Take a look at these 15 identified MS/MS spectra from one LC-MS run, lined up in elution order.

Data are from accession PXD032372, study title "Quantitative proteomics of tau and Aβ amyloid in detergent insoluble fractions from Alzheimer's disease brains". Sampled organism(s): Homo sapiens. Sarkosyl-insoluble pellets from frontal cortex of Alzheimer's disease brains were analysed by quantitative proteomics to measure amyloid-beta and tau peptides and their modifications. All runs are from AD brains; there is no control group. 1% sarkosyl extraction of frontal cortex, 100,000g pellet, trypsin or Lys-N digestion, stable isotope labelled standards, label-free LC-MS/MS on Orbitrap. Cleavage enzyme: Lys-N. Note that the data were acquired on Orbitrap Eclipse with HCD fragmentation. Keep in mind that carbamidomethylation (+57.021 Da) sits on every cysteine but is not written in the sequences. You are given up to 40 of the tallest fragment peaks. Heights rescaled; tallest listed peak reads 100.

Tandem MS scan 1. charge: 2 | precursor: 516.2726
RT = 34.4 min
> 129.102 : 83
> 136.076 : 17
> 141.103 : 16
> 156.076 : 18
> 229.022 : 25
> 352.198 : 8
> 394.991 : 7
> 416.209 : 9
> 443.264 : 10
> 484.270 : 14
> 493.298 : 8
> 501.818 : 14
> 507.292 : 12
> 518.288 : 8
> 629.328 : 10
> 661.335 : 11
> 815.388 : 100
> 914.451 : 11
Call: KASGVEGADVV
How sure: 90%
Fragment assignments:
| m/z | ion |
|---|---|
| 815.388 | b9 |
| 914.451 | b10 |
| 629.328 | b7 |
| 443.264 | b5 |

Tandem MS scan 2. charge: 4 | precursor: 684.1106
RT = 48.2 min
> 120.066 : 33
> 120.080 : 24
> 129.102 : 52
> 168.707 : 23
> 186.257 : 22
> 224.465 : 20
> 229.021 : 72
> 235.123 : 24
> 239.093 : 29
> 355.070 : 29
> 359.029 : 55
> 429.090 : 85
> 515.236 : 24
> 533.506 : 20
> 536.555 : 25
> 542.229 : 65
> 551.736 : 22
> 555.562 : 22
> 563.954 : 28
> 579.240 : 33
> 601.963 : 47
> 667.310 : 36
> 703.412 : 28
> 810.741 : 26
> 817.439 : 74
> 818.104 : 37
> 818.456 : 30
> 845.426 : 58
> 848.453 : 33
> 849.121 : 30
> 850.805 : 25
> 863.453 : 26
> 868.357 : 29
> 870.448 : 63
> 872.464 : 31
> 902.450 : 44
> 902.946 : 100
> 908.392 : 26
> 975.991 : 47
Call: KCQRAGITVRM[+15.9949]VTGDNINTARAIAT
How sure: 90%
Fragment assignments:
| m/z | ion |
|---|---|
| 817.439 | y8 |
| 845.426 | b15++ |
| 601.963 | b16+++ |
| 902.450 | b16++ |
| 120.066 | y1 |
| 848.453 | b23+++ |
| 563.954 | b15+++ |
| 703.412 | y7 |
| 810.741 | b22+++ |

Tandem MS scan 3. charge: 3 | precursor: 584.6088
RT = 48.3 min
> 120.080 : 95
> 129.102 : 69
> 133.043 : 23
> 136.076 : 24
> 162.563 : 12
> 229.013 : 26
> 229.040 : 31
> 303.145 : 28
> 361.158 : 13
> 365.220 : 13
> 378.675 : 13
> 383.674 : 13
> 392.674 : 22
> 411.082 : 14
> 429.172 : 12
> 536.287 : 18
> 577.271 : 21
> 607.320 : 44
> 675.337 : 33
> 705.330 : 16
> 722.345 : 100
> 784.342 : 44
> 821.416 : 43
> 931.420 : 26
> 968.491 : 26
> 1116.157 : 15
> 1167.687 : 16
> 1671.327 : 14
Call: KHDAATCFVDAGNAFK
How sure: 90%
Fragment assignments:
| m/z | ion |
|---|---|
| 722.345 | y7 |
| 120.080 | immonium F |
| 129.102 | y1-H2O |
| 607.320 | y6 |
| 784.342 | b7 |
| 821.416 | y8 |
| 968.491 | y9 |
| 931.420 | b8 |
| 133.043 | immonium C(cam) |
| 392.674 | b7++ |
| 536.287 | y5 |
| 705.330 | y7-NH3 |
| 365.220 | y3 |
| 383.674 | b7-H2O++ |

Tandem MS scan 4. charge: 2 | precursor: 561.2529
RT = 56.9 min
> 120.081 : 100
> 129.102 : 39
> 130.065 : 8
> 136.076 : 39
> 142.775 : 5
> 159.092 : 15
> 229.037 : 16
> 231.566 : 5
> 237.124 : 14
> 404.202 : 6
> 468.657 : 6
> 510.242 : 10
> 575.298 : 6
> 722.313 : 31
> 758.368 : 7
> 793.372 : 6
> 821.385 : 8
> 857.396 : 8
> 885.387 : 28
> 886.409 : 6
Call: KAM[+15.9949]YPDYFA
How sure: 90%
Fragment assignments:
| m/z | ion |
|---|---|
| 120.081 | immonium F |
| 136.076 | immonium Y |
| 722.313 | b6 |
| 885.387 | b7 |
| 237.124 | y2 |
| 510.242 | b4 |
| 821.385 | b7-CH4SO |

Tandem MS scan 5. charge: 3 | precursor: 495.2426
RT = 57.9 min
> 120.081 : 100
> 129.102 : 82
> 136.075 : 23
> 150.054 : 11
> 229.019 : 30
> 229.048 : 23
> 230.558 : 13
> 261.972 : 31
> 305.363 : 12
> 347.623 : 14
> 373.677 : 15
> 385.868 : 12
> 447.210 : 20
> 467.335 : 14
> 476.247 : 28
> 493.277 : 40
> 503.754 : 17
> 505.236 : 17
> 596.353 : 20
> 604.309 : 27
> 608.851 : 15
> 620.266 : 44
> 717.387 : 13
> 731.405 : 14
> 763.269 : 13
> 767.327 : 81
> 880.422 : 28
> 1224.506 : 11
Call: KEAFQLFDRTGDG
How sure: 90%
Fragment assignments:
| m/z | ion |
|---|---|
| 120.081 | immonium F |
| 767.327 | y7 |
| 620.266 | y6 |
| 880.422 | y8 |
| 476.247 | b4 |
| 604.309 | b5 |
| 505.236 | y5 |
| 717.387 | b6 |

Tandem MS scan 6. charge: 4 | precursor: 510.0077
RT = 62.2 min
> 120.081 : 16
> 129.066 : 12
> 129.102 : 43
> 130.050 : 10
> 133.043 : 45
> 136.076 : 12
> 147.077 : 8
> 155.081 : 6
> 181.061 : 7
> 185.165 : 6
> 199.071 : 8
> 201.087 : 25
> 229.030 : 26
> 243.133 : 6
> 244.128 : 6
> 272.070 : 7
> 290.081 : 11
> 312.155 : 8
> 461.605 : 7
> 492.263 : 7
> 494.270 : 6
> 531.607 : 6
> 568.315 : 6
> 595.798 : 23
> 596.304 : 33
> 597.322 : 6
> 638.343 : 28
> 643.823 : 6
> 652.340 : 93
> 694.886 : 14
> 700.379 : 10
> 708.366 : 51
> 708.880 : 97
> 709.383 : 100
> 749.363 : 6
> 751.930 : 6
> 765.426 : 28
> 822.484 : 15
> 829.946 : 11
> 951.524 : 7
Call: KDHIVDPRDNILIECEA
How sure: 99%
Fragment assignments:
| m/z | ion |
|---|---|
| 709.383 | b12++ M+1 |
| 708.880 | b12++ |
| 652.340 | b11++ |
| 708.366 | b6 |
| 133.043 | immonium C(cam) |
| 596.304 | b10++ M+1 |
| 765.426 | b13++ |
| 201.087 | y2-H2O |
| 595.798 | b10++ |
| 290.081 | int EC |
| 829.946 | b14++ |
| 312.155 | int VDP |
| 272.070 | int EC-H2O |
| 494.270 | b4 |
| 244.128 | b2 |
| 243.133 | int IE |
| 643.823 | b11-NH3++ |

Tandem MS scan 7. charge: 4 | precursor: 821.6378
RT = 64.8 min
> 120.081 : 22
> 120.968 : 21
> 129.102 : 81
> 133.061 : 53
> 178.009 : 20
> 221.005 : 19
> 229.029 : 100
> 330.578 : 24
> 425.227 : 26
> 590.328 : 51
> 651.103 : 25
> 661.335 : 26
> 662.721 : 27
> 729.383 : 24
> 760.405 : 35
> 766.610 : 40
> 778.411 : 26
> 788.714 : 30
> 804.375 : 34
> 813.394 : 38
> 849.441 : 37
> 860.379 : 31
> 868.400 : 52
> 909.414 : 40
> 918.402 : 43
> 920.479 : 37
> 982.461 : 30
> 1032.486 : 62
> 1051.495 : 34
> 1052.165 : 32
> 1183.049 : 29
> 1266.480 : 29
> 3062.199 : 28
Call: KSQVFSTAADGQTQVEIKVCQGEREMAGDN
How sure: 90%
Fragment assignments:
| m/z | ion |
|---|---|
| 1032.486 | y18++ |
| 133.061 | y1 |
| 868.400 | y15++ |
| 590.328 | b5 |
| 909.414 | y16-NH3++ |
| 920.479 | b9 |
| 849.441 | b8 |
| 760.405 | b7-H2O |
| 1266.480 | y11 |
| 425.227 | b8++ |
| 661.335 | b13++ |
| 778.411 | b7 |
| 120.081 | immonium F |

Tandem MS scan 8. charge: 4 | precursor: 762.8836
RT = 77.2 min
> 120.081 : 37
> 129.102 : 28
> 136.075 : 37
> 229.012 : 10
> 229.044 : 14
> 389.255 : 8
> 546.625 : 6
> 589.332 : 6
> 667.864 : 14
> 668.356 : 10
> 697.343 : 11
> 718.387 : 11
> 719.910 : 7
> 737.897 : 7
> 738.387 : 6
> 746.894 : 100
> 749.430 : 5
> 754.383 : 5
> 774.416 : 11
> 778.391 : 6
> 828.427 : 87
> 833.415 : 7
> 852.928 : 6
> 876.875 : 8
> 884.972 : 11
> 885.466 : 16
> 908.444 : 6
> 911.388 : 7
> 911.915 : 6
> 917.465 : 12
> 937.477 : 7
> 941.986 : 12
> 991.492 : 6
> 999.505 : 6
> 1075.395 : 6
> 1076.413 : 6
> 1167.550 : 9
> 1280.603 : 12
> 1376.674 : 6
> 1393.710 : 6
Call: KFIEAGQYNDNLYGTSVQSVRFVAERG
How sure: 90%
Fragment assignments:
| m/z | ion |
|---|---|
| 746.894 | y14++ |
| 828.427 | y15++ |
| 120.081 | immonium F |
| 136.075 | immonium Y |
| 667.864 | y12++ |
| 941.986 | y17++ |
| 1280.603 | b11 |
| 718.387 | y13++ |
| 884.972 | y16++ |
| 697.343 | b12++ |
| 774.416 | b7 |
| 389.255 | b3 |
| 937.477 | b8 |
| 737.897 | y14-H2O++ |
| 589.332 | b5 |
| 738.387 | y14-NH3++ |
| 999.505 | y18++ |

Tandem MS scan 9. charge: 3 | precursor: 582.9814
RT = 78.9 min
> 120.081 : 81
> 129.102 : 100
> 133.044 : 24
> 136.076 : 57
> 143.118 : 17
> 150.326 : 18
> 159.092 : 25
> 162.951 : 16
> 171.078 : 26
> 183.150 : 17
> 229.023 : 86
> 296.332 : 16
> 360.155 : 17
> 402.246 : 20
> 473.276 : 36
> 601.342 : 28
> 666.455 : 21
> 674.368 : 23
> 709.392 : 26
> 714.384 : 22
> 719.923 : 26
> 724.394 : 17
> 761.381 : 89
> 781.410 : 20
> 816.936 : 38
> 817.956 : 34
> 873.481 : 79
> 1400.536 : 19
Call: KLLEAGNFICQALNR
How sure: 90%
Fragment assignments:
| m/z | ion |
|---|---|
| 761.381 | y6 |
| 120.081 | immonium F |
| 873.481 | b8 |
| 473.276 | y4 |
| 601.342 | y5 |
| 709.392 | b7-NH3 |
| 133.044 | immonium C(cam) |
| 402.246 | y3 |

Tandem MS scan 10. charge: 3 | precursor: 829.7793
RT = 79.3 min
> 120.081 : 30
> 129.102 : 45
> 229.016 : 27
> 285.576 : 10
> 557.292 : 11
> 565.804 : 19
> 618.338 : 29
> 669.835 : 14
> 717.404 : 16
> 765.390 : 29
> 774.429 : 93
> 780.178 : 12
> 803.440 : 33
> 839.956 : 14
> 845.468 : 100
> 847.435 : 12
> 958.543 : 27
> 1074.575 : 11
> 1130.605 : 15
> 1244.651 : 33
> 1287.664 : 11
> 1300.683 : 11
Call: KTKVIESTQDLGNDLAGVMALQR
How sure: 90%
Fragment assignments:
| m/z | ion |
|---|---|
| 845.468 | y8 |
| 774.429 | y7 |
| 1244.651 | y12 |
| 765.390 | b14++ |
| 618.338 | y5 |
| 958.543 | y9 |
| 565.804 | b10++ |
| 717.404 | y6 |
| 1130.605 | b10 |
| 557.292 | b10-NH3++ |

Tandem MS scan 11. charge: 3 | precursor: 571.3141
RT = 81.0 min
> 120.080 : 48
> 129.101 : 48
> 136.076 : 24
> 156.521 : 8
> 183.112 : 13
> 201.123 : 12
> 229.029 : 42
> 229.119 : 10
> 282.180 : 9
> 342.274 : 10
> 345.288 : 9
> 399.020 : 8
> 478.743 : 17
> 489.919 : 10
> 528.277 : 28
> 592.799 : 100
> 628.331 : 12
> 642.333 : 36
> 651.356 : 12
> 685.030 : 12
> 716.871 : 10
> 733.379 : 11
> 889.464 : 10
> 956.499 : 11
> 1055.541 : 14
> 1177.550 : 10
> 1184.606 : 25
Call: KPKPGDGEFVEVISLP
How sure: 90%
Fragment assignments:
| m/z | ion |
|---|---|
| 592.799 | b11++ |
| 120.080 | immonium F |
| 642.333 | b12++ |
| 528.277 | b10++ |
| 1184.606 | b11 |
| 478.743 | b9++ |
| 1055.541 | b10 |
| 183.112 | int IS-H2O |
| 201.123 | int IS |
| 733.379 | b14-H2O++ |
| 229.119 | int VE |

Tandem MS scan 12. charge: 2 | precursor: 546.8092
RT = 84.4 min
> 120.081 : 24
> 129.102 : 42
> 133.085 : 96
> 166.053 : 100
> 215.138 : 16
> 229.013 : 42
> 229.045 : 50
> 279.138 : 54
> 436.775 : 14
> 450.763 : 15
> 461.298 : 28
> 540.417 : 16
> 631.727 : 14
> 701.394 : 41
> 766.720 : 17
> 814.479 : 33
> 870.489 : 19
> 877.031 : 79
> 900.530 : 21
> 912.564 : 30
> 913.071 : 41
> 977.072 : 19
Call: KLSSWVLLM[+15.9949]
How sure: 90%
Fragment assignments:
| m/z | ion |
|---|---|
| 166.053 | y1 |
| 279.138 | y2 |
| 701.394 | b6 |
| 814.479 | b7 |
| 215.138 | y2-CH4SO |

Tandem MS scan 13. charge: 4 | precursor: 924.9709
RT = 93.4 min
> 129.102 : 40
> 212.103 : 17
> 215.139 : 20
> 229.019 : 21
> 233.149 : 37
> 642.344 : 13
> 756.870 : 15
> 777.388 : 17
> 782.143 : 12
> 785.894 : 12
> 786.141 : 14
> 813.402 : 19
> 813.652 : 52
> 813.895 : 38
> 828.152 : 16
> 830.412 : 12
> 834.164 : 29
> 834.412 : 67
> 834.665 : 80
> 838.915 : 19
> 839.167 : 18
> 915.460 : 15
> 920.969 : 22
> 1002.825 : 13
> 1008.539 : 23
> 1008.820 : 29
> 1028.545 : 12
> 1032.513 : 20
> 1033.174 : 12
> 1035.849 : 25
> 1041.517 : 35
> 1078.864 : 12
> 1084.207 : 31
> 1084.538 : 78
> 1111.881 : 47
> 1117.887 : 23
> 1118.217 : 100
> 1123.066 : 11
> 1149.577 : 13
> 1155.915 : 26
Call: KADVVESWIGEKENSLKTDDYGRDLSSVQTLLT
How sure: 90%
Fragment assignments:
| m/z | ion |
|---|---|
| 1084.538 | b29+++ M+1 |
| 233.149 | y2 |
| 1041.517 | b28+++ |
| 1084.207 | b29+++ |
| 1117.887 | b30+++ |
| 215.139 | y2-H2O |
| 915.460 | b8 |
| 642.344 | b6 |
| 1028.545 | b9 |
| 1123.066 | b20++ |

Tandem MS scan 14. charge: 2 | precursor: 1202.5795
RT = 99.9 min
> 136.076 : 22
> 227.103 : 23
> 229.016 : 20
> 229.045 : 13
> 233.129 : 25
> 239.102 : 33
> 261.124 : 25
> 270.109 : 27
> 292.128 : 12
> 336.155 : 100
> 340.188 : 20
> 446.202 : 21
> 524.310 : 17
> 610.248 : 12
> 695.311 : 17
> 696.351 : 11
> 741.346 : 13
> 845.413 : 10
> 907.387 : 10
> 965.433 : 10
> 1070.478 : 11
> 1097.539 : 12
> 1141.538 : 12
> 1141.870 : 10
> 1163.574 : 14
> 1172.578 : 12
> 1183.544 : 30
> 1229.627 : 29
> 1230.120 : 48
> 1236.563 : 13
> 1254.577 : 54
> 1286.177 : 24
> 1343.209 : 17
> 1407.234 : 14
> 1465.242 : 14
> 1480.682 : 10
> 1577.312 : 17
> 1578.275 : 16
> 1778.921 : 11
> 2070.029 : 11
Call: KTFCGTPDYIAPEIIAYQPYG
How sure: 90%
Fragment assignments:
| m/z | ion |
|---|---|
| 336.155 | y3 |
| 1254.577 | b11 |
| 239.102 | y2 |
| 1183.544 | b10 |
| 136.076 | immonium Y |
| 446.202 | y4-H2O |
| 340.188 | int PEI |
| 524.310 | int PEIIA |
| 695.311 | b6 |
| 1236.563 | b11-H2O |
| 610.248 | y5-NH3 |
| 1070.478 | b9 |
| 1480.682 | b13 |
| 845.413 | b15-NH3++ |
| 907.387 | b8 |

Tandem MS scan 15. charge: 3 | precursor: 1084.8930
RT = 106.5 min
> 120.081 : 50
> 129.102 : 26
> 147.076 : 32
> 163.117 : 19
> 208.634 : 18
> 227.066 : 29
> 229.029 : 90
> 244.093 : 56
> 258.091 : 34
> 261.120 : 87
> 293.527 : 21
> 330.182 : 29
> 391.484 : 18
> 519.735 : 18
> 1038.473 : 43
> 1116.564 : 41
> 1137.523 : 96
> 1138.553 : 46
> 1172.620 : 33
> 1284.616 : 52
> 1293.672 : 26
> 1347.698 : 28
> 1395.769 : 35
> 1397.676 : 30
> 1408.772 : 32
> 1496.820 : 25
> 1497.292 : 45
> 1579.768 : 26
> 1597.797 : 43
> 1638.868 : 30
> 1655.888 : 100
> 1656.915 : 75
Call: KGM[+15.9949]YGIENEVFLSLPCILNARGLTSVINQ
How sure: 90%
Fragment assignments:
| m/z | ion |
|---|---|
| 1655.888 | y15 |
| 1137.523 | b10 |
| 261.120 | y2 |
| 244.093 | y2-NH3 |
| 120.081 | immonium F |
| 1597.797 | b14 |
| 258.091 | int PC |
| 147.076 | y1 |
| 1638.868 | y15-NH3 |
| 1397.676 | b12 |
| 1579.768 | b14-H2O |
| 519.735 | b9++ |